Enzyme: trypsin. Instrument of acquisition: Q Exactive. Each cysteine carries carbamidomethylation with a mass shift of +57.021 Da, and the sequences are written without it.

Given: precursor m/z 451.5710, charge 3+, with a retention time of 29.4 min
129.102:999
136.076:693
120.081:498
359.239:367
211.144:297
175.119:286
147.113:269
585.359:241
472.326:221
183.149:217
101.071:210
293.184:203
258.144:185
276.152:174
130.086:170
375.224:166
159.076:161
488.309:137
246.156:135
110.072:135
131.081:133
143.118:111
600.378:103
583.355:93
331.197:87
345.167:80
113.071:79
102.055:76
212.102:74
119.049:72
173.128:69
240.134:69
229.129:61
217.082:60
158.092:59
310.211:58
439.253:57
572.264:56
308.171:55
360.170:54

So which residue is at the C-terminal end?
Arginine, written R.

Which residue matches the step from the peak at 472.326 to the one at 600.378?
That is a gap of 128.052, so it matches glutamine (Q) (residue mass 128.059).

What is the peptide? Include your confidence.
YKDAQM[Oxidation]QLLAR
ID confidence: 99%
Also possible: n/a

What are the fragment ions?
imm. Q 101.071, imm. Y 136.076, y1-NH3 158.092, y1 175.119, y2-NH3 229.129, y2 246.156, y3 359.239, y4 472.326, y5-NH3 583.355, y5 600.378

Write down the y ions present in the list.
y1, y2, y3, y4 and y5.